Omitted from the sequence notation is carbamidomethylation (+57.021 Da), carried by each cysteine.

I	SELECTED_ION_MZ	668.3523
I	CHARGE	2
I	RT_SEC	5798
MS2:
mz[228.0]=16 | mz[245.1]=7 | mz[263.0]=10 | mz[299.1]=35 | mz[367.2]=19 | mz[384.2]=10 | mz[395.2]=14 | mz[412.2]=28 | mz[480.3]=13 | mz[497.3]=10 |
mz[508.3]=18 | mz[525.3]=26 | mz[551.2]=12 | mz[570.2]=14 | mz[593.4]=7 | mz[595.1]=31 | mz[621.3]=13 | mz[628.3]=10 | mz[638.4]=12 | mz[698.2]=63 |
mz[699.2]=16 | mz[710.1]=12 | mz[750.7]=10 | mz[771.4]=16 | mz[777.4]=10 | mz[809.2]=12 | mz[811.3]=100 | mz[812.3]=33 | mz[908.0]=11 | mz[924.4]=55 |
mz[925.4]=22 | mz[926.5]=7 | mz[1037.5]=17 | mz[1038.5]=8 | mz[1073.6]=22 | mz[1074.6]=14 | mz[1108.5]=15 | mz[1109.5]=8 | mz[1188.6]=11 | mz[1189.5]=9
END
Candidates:
1. LNALILKCFDE (0.99)
Calculated mass: 1334.6904 Da
Error: -0.3 ppm
Explained intensity: 83%
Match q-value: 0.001
Precursor neutral mass: 1334.690 Da
Peptide ends: one end was not made by the enzyme
Ions assigned: 228.0 b2, 245.1 y2-H2O, 263.0 y2, 299.1 b3, 384.2 a4, 395.2 b4-NH3, 412.2 b4, 497.3 a5, 508.3 b5-NH3, 525.3 b5, 570.2 y4, 595.1 b10++, 621.3 b6-NH3, 638.4 b6, 698.2 y5, 699.2 y5 M+1, 811.3 y6, 812.3 y6 M+1, 924.4 y7, 925.4 y7 M+1, 926.5 b8, 1037.5 y8, 1038.5 y8 M+1, 1073.6 b9, 1074.6 b9 M+1, 1108.5 y9, 1109.5 y9 M+1, 1188.6 b10, 1189.5 b10 M+1

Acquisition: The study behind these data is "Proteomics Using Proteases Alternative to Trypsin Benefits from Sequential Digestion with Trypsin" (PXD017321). Organism of origin: Schizosaccharomyces pombe OY26. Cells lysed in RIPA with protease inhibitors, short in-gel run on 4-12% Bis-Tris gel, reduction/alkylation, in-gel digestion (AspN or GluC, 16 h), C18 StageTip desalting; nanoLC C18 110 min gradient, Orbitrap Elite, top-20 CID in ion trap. Proteins were digested with Glu-C. The instrument in this experiment was LTQ Orbitrap Elite; ions were fragmented by CID. Fragment m/z values are accurate only to about 0.5.